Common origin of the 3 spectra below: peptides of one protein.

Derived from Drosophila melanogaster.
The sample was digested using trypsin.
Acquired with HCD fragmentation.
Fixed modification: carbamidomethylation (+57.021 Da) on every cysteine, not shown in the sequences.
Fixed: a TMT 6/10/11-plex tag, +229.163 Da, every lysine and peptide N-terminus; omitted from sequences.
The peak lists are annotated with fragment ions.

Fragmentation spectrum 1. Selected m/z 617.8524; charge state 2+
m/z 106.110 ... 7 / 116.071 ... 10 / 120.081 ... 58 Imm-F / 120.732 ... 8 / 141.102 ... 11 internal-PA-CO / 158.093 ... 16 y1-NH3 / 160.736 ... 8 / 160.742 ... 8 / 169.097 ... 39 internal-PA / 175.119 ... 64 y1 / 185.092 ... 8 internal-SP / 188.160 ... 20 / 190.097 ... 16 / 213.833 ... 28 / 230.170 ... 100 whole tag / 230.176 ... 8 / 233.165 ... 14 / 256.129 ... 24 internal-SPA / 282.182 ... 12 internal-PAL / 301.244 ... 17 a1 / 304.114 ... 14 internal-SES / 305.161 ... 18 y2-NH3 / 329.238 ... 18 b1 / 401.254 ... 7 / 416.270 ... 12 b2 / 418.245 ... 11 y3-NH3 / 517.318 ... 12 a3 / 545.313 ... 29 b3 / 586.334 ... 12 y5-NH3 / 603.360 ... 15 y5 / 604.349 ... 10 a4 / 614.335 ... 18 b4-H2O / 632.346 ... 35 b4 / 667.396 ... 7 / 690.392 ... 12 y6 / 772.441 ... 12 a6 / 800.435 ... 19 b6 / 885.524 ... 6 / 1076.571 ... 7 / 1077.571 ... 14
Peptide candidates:
1. VSESPALFR (99%)

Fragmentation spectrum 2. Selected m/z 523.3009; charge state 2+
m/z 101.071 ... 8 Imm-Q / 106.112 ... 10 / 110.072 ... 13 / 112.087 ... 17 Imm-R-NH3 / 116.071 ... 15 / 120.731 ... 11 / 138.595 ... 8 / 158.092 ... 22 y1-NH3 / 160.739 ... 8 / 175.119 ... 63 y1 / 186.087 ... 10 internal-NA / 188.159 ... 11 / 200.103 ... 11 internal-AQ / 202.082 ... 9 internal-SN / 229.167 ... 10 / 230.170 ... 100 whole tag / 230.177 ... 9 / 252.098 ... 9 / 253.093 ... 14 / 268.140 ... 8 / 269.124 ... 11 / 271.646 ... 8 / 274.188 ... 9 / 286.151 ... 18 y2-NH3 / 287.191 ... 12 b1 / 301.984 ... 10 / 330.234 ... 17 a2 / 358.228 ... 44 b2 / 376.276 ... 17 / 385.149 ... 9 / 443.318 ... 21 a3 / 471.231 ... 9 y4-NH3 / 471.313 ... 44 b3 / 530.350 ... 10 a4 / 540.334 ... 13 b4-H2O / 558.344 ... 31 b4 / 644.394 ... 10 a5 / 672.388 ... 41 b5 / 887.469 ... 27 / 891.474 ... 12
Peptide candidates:
1. GALSNAQR (99%)

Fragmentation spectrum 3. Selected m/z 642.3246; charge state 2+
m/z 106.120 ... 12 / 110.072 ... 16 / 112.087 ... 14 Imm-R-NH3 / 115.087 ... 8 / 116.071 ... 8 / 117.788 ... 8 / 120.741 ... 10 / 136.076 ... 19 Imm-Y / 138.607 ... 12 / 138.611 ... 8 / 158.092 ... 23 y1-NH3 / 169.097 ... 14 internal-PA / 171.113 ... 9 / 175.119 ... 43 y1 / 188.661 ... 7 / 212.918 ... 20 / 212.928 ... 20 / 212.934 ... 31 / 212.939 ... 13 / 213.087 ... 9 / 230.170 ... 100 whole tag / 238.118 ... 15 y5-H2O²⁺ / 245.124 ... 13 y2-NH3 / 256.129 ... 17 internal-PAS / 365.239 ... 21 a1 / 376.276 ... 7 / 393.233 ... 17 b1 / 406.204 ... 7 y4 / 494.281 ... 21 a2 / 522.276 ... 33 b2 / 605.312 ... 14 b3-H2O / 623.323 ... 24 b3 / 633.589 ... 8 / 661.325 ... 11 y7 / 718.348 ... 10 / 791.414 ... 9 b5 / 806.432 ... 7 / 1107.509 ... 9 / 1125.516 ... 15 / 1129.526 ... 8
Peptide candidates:
1. YETPASGSSR (99%)

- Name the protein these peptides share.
  LD23810p (CG9346, Q7K0X5).

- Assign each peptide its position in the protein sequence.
  GALSNAQR (476-483), VSESPALFR (852-860), YETPASGSSR (917-926).

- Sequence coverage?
  Covered: 27 of 958 residues = 3%.